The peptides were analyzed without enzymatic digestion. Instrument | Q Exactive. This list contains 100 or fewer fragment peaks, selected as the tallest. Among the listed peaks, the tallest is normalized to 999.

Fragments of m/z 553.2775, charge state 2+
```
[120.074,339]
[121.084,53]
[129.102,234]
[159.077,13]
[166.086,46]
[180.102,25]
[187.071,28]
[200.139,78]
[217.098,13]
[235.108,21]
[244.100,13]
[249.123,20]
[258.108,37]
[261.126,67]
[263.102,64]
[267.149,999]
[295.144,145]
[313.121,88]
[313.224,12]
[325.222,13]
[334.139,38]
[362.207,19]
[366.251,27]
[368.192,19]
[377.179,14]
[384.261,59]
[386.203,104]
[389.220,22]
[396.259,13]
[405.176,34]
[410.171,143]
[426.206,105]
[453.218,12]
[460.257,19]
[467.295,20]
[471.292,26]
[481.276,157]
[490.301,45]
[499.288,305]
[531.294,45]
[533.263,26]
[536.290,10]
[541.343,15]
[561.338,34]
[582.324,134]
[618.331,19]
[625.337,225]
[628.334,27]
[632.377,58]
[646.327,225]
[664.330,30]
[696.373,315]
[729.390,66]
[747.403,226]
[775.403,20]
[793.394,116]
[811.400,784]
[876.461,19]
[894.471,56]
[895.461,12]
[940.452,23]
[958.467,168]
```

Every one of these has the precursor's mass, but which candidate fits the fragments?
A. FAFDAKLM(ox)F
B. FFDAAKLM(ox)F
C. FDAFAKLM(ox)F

Candidate B: FFDAAKLM(ox)F. b and y ions matched in the spectrum: 6 for A, 10 for B and 8 for C.

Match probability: 0.99
Fragment ions:
a2: 267.149
y7: 811.400
y6: 696.373
y7-CH4SO: 747.403
y5: 625.337
y8: 958.467
b2: 295.144
b3: 410.171
y7-H2O: 793.394
y3: 426.206
int. DAAK: 386.203
y2: 313.121
int. AK: 200.139
int. LM(ox): 261.126
int. FD: 263.102
int. AAKL: 384.261
y6-CH4SO: 632.377
y8-CH4SO: 894.471
y1: 166.086
y4-CH4SO: 490.301
int. FDA: 334.139
int. DAA: 258.108
int. FDAA: 405.176
y5-CH4SO: 561.338
int. DA: 187.071
b8: 940.452
int. KLM(ox): 389.220
int. FD-CO: 235.108
y2-CH4SO: 249.123
b8-CH4SO: 876.461
int. AKLM(ox): 460.257
y3-CH4SO: 362.207
int. DA-CO: 159.077
int. AKL: 313.224
y4-H2O: 536.290